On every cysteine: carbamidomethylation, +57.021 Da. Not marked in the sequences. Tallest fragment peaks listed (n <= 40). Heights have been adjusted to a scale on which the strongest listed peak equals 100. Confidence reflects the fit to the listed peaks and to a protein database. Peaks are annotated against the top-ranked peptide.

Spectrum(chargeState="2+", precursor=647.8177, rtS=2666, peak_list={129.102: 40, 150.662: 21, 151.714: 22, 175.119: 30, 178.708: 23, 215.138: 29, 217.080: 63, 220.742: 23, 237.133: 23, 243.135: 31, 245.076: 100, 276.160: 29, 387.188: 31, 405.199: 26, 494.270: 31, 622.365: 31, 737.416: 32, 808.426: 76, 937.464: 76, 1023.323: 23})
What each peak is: 175.119 -> y1, 215.138 -> int EI-CO, 217.080 -> a2, 243.135 -> int EI, 245.076 -> b2, 494.270 -> y4, 622.365 -> y5, 808.426 -> y7, 937.464 -> y8
Sequence: DEIEADKFATR, probability 99%
Molecular formula: C55H87N15O21; Monoisotopic mass: 1293.6201 Da; Precursor error: +0.6 ppm; Share of listed intensity explained: 61%; Cleavages seen: 6 of 10; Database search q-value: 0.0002; Protein match: Mid-cell-anchored protein Z (mapZ, Q8DR55); Residues whose order the peaks leave open: D1-E2, A5-D6, F8-T10

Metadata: The biological source of the sample is Streptococcus pneumoniae TIGR4. Sample conditions: strain: TIGR4; material: purified 70S ribosome; extract: in-gel trypsin digest, three gel slices. Digestion: trypsin. Acquired on Q Exactive HF.